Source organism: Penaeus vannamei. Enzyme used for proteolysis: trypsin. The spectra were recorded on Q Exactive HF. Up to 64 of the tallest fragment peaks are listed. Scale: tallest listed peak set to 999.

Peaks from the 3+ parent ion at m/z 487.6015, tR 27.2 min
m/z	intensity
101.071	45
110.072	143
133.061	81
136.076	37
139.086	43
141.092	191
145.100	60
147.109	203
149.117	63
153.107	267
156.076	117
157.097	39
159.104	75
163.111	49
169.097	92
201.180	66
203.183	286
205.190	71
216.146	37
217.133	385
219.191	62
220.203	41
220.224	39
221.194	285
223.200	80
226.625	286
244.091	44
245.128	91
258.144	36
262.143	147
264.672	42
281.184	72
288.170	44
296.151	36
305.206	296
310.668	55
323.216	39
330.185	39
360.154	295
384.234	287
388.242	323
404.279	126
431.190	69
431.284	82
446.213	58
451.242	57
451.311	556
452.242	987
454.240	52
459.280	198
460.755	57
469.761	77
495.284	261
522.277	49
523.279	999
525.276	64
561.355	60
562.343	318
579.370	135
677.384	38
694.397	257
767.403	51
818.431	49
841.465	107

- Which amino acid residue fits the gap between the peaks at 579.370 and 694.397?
  Gap 115.027: aspartate (D), residue mass 115.027.

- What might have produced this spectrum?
  - (+304.21)-M(+15.99)APFDQK(+304.21) | 0.90

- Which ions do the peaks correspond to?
  101.07 Imm-Q, 360.15 int PFD, 431.19 int APFD, 451.31 y1+, 452.24 b1+, 459.28 b2-CH4SO+, 460.76 y5-H2O++, 469.76 y5++, 495.28 a2+, 523.28 b2+, 562.34 y2-NH3+, 579.37 y2+, 694.40 y3+, 767.40 b4+, 818.43 b5-CH4SO+, 841.47 y4+

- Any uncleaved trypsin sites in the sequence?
  Zero missed sites.

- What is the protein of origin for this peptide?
  Beta-1,3-glucan binding protein (C7M84_006199, A0A423TFV7), residues 315 to 321; the same sequence is also encoded elsewhere (other genes: 4).

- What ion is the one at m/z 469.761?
  mz=469.761; ion=y5++; description=the last 5 residues (PFDQK), charge 2+